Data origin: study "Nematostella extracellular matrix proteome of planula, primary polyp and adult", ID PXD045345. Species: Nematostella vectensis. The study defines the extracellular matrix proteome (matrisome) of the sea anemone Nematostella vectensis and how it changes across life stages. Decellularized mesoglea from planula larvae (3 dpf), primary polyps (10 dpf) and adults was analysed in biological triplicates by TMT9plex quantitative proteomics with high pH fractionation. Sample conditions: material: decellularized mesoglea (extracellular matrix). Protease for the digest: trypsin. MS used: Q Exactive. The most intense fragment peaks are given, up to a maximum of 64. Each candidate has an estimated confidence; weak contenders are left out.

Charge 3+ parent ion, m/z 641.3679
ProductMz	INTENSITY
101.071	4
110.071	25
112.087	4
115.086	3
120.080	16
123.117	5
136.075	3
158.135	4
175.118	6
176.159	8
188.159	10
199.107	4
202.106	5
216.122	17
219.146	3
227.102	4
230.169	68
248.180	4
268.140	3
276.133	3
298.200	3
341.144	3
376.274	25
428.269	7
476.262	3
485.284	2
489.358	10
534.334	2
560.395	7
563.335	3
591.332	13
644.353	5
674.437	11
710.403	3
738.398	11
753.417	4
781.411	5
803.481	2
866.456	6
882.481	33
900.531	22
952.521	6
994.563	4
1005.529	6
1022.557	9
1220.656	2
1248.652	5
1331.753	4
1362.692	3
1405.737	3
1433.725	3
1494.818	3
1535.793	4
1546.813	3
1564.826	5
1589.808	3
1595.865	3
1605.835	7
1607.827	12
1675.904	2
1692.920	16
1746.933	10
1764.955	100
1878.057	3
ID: [TMT6plex]-PTYFQRPENALK[TMT6plex] - confident, 99%
PTMs: a TMT 6/10/11-plex tag on the N-terminus and a TMT 6/10/11-plex tag on K12
Elemental formula: C83[13C]8H142N20[15N]2O23
Theoretical neutral mass: 1921.0827 Da
Mass error: -0.4 ppm
Share of listed intensity explained: 45%
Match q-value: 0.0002
Taxon: Nematostella vectensis
Order not fixed by the main ion series: none
Fragment assignments: 101.071 Q immonium; 112.087 R-NH3 immonium; 120.080 F immonium; 136.075 Y immonium; 230.169 tag ion; 341.144 int PEN; 376.274 y(1); 428.269 b(2); 489.358 y(2); 560.395 y(3); 563.335 a(3); 591.332 b(3); 674.437 y(4); 710.403 a(4); 738.398 b(4); 803.481 y(5); 866.456 b(5); 900.531 y(6); 994.563 a(6); 1005.529 b(6)-NH3; 1022.557 b(6); 1220.656 a(8); 1248.652 b(8); 1331.753 y(9); 1362.692 b(9); 1405.737 a(10); 1433.725 b(10); 1494.818 y(10); 1546.813 b(11); 1595.865 y(11)